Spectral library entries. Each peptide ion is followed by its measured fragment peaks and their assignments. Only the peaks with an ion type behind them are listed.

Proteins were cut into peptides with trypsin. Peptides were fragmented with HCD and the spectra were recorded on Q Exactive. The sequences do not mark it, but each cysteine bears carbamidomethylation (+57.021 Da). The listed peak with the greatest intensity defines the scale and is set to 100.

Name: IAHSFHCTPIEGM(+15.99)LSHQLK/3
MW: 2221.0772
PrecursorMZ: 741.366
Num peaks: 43
110.072 100 immonium H
129.103 27 y1-H2O
130.086 25 y1-NH3
147.113 38 y1
157.134 32 a2
183.149 58 int. PI-CO
185.129 22 b2
211.145 23 int. PI
260.197 25 y2
322.187 53 b3
340.188 23 int. PIE
388.255 10 y3
409.215 13 b4
427.192 42 b7++
468.712 38 b8-H2O++
477.718 78 b8++
525.315 34 y4
526.245 25 b9++
529.770 11 y9++
582.788 24 b10++
602.834 13 y11-CH4SO++
612.352 47 y5
634.837 56 y11++
647.310 22 b11++
675.812 24 b12++
679.995 21 y17+++
680.327 39 y17+++ M+1
693.347 33 b6
720.035 22 p-CH4SO+++
720.366 36 p-CH4SO+++ M+1
725.430 31 y6
853.375 23 b7
865.495 49 y8-CH4SO
929.484 80 y8
936.410 34 b8-H2O
950.951 27 y16++
954.433 55 b8
994.536 61 y9-CH4SO
1058.527 69 y9
1164.556 22 b10
1171.604 14 y10
1204.664 35 y11-CH4SO
1268.675 63 y11
Est. probability: 0.99

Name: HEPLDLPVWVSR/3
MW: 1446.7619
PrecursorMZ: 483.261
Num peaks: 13
110.072 11 immonium H
112.088 12 immonium R-NH3
159.092 17 immonium W
175.119 55 y1
245.125 12 y2-NH3
262.151 51 y2
267.110 48 b2
361.221 21 y3
372.215 18 y6++
547.299 100 y4
646.369 36 y5
705.358 55 b6
743.421 53 y6
Est. probability: 0.99

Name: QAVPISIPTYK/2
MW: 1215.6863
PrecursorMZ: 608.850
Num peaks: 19
101.072 20 a1
129.103 56 y1-H2O
130.087 21 y1-NH3
136.076 35 immonium Y
147.113 39 y1
172.108 22 a2
182.093 33 b2-H2O
200.103 56 b2
281.162 26 b3-H2O
282.144 20 b3-NH3
299.172 59 b3
310.177 15 y2
459.769 32 y8++
508.278 81 y4
599.849 20 p-H2O++
708.394 34 y6
821.477 11 y7
918.531 100 y8
1017.609 13 y9
Est. probability: 0.99